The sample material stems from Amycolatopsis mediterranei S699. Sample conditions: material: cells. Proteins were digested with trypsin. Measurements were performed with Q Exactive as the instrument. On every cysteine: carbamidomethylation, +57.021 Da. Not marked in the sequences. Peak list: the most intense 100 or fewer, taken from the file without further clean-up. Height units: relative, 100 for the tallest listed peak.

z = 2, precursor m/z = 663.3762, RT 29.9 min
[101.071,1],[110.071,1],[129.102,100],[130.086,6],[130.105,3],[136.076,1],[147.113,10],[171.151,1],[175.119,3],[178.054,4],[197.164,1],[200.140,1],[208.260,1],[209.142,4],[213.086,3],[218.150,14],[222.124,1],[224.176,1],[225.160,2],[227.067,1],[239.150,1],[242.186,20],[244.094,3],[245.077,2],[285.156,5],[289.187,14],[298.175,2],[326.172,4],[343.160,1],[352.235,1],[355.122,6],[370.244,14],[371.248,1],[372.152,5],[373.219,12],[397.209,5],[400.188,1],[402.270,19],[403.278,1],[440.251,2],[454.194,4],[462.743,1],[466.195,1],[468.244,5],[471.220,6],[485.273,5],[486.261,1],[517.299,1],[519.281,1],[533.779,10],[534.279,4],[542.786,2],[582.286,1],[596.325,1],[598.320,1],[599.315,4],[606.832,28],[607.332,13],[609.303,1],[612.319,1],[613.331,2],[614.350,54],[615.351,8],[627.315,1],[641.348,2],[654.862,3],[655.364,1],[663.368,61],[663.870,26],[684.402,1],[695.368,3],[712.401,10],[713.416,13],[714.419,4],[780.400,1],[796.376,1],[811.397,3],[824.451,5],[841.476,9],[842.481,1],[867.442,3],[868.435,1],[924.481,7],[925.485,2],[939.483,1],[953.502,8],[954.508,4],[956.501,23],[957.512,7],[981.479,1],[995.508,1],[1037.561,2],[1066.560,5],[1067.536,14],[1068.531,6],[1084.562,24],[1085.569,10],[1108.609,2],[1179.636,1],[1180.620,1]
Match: IKQDQVPDIAAK
Reliability: very high
Modified residues: none
Theoretical neutral mass: 1324.7351 Da
Share of listed intensity explained: 75%
Protein: Peptidase/hydrolase (RAM_25245, A0A9R0NZG3)
Location: 405-416
Protein's organism: Amycolatopsis mediterranei
Measured neutral mass: 1324.738 Da
Order not shown by the fragments: none
What each peak is: 101.071 (imm(Q)) | 129.102 (y1-H2O) | 130.086 (y1-NH3) | 130.105 (y1-H2O M+1) | 147.113 (y1) | 200.140 (y2-H2O) | 213.086 (internal-PD) | 218.150 (y2) | 224.176 (b2-H2O) | 225.160 (b2-NH3) | 242.186 (b2) | 244.094 (internal-QD) | 289.187 (y3) | 326.172 (internal-PDI) | 343.160 (internal-DQV) | 352.235 (b3-H2O) | 370.244 (b3) | 371.248 (b3 M+1) | 372.152 (internal-QDQ) | 397.209 (internal-PDIA) | 402.270 (y4) | 403.278 (y4 M+1) | 462.743 (b8 2+) | 468.244 (b4-NH3) | 471.220 (internal-QDQV) | 485.273 (b4) | 517.299 (y5) | 519.281 (b9 2+) | 533.779 (y10-H2O 2+) | 534.279 (y10-H2O 2+ M+1) | 542.786 (y10 2+) | 598.320 (y11-NH3 2+) | 606.832 (y11 2+) | 607.332 (y11 2+ M+1) | 613.331 (b5) | 614.350 (y6) | 615.351 (y6 M+1) | 654.862 (precursor-NH3 2+) | 655.364 (precursor-NH3 2+ M+1) | 684.402 (a6) | 695.368 (b6-NH3) | 712.401 (b6) | 713.416 (y7) | 714.419 (y7 M+1) | 824.451 (y8-NH3) | 841.476 (y8) | 842.481 (y8 M+1) | 924.481 (b8) | 925.485 (b8 M+1) | 939.483 (y9-NH3) | 956.501 (y9) | 957.512 (y9 M+1) | 1037.561 (b9) | 1066.560 (y10-H2O) | 1067.536 (y10-NH3) | 1068.531 (y10-NH3 M+1) | 1084.562 (y10) | 1085.569 (y10 M+1) | 1108.609 (b10) | 1179.636 (b11)